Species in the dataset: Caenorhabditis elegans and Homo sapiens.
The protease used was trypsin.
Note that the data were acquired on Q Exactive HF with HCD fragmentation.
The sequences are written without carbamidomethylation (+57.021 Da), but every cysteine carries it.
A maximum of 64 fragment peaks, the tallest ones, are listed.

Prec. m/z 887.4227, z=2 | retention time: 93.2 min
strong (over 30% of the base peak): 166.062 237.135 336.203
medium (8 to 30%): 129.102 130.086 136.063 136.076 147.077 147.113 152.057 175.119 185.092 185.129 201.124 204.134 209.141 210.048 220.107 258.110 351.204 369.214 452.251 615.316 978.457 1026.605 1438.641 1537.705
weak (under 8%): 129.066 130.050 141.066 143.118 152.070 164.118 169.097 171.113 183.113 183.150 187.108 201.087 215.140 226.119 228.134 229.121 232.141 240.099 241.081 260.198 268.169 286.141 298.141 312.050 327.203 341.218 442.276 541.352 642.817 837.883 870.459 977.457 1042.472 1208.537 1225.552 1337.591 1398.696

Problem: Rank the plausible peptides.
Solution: VHVTETESFEYTFGK
Confidence: firm

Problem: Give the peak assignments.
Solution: 129.102 (y1-H2O), 130.086 (y1-NH3), 136.076 (immonium Y), 147.113 (y1), 183.113 (int. VT-H2O), 187.108 (y2-NH3), 201.124 (int. VT), 204.134 (y2), 209.141 (a2), 237.135 (b2), 336.203 (b3), 351.204 (y3), 452.251 (y4), 615.316 (y5), 837.883 (y14^2), 978.457 (y8), 1208.537 (y10), 1337.591 (y11), 1438.641 (y12), 1537.705 (y13)

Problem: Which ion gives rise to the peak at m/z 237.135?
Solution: m/z 237.135 corresponds to b2, i.e. the first 2 residues (VH), charge 1+.